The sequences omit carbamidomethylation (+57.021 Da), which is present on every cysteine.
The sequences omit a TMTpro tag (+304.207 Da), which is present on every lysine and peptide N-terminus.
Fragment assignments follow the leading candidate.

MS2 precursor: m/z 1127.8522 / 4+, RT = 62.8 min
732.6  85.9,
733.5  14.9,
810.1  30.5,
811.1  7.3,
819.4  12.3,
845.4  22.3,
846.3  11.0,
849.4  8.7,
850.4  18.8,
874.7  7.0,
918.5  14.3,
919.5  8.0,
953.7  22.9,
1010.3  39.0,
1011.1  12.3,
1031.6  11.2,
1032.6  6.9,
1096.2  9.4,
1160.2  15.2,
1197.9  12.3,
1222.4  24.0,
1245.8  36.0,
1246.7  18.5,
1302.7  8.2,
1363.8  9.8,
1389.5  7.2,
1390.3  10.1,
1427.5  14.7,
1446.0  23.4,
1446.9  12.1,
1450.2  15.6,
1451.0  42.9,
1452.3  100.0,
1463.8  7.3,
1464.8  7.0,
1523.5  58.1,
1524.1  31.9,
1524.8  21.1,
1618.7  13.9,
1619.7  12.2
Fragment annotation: 845.4 y9 | 1618.7 y13 | 810.1 y13^2 | 874.7 y14^2 +E | 1245.8 y22^2 | 1523.5 y27^2 | 1160.2 y28^3 +K | 1197.9 y29^3 +L | 819.4 b6 | 918.5 b7 +V | 1031.6 b8 +L | 1463.8 b9 +K | 732.6 b9^2 | 953.7 b13^2 | 1010.3 b14^2 +L | 1389.5 b33^3 | 846.3 y9 13C | 919.5 b7 13C | 1032.6 b8 13C | 1464.8 b9 13C | 1619.7 y13 13C
Putative peptide: GVSEAAVLKPSEELPAEATSSVEPEKDSGSAAEAPR (confidence 0.90)
Mods: only the fixed ones | Bond coverage: 10 of 35 | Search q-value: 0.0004 | Organism: Homo sapiens | Neutral mass: 4507.380 Da | Residues the ladder does not order: G1-A6, P10-E13, P15-V22, P24-D27, S28-E33, A34-R36

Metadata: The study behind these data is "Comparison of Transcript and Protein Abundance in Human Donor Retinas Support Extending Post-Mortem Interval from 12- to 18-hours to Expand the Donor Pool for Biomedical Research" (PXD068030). Sample source (organism): Homo sapiens. Conditions of this sample: material: retina (macular punch inferior to fovea); mixed in multiplex: post-mortem interval 12 h and 18 h, 7 donors; fraction: high pH fraction 22% acetonitrile. Digestion enzyme: trypsin. Recorded with CID fragmentation (instrument: Orbitrap Eclipse). Low-resolution MS/MS; allow 0.5 m/z on fragment masses.